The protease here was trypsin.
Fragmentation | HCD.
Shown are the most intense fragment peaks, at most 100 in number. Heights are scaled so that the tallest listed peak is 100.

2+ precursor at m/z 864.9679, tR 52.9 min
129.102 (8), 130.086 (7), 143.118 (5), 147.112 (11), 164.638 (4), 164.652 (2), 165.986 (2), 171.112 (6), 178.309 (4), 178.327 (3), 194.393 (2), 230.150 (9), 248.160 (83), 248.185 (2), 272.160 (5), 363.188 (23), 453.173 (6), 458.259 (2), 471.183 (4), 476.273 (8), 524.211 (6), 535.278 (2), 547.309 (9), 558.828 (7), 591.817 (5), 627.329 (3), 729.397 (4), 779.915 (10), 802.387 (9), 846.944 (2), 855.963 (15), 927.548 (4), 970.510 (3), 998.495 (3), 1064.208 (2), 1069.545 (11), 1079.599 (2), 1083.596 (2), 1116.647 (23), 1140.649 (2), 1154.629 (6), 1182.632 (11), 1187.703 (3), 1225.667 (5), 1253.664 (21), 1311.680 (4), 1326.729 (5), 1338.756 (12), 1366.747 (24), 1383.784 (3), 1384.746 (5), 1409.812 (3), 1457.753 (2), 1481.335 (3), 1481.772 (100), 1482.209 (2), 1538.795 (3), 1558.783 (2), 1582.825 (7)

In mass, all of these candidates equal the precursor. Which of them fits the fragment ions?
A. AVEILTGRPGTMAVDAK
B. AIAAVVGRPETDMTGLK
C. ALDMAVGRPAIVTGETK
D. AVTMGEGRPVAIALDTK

Pick D, AVTMGEGRPVAIALDTK.

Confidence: 99%
What each peak is: 129.102 y1-18 | 130.086 y1-17 | 143.118 a2 | 147.112 y1 | 171.112 b2 | 230.150 y2-18 | 248.160 y2 | 272.160 b3 | 363.188 y3 | 458.259 y4-18 | 476.273 y4 | 535.278 b11(2+) | 547.309 y5 | 591.817 b12(2+) | 627.329 b13(2+) | 729.397 y14(2+) | 779.915 y15(2+) | 802.387 b8 | 855.963 parent-18(2+) | 927.548 y9 | 970.510 a10 | 998.495 b10 | 1069.545 b11 | 1154.629 a12 | 1182.632 b12 | 1225.667 a13 | 1253.664 b13 | 1326.729 y13 | 1338.756 a14 | 1366.747 b14 | 1481.772 b15 | 1582.825 b16